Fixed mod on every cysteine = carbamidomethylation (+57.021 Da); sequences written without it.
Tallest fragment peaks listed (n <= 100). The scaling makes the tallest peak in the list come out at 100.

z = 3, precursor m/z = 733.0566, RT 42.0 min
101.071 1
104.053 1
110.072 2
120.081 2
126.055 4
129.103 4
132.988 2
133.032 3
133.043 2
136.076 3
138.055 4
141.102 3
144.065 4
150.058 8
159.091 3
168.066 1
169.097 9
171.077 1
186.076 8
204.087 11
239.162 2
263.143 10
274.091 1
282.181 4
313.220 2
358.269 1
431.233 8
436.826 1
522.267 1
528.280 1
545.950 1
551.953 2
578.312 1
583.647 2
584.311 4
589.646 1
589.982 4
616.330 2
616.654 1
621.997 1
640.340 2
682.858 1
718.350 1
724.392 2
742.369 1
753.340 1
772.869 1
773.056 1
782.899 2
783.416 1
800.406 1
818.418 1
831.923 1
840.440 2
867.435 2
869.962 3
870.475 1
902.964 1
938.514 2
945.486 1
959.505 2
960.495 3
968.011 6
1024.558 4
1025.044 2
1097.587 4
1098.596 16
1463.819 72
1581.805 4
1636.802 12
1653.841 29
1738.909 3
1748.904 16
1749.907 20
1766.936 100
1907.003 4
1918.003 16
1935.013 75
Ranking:
  QQYNRVGKVEHGSVALPAIM (0.90)
Mods: none
Precursor mass error: +0.3 ppm
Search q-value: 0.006
Source protein: Talin-1 (TLN1, Q9Y490)
Taxon: Homo sapiens
Measured neutral mass: 2196.148 Da
Peak identities:
| m/z | ion |
|---|---|
| 101.071 | a1 |
| 104.053 | immonium M |
| 110.072 | immonium H |
| 136.076 | immonium Y |
| 141.102 | internal PA-CO |
| 150.058 | y1 |
| 169.097 | internal PA |
| 263.143 | y2 |
| 282.181 | internal ALP |
| 431.233 | y4 |
| 742.369 | b13++ |
| 782.899 | b14-H2O++ |
| 818.418 | b15-H2O++ |
| 959.505 | b18-NH3++ |
| 968.011 | b18++ |
| 1024.558 | b19++ |
| 1636.802 | b15-NH3 |
| 1653.841 | b15 |
| 1748.904 | b16-H2O |
| 1749.907 | b16-NH3 |
| 1766.936 | b16 |
| 1918.003 | b18-NH3 |
| 1935.013 | b18 |

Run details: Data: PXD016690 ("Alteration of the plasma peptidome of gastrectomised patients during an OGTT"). Organism(s): Homo sapiens. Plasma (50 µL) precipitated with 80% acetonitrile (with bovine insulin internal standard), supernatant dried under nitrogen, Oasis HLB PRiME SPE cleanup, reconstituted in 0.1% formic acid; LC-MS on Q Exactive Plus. Measurement was carried out with no protease digestion.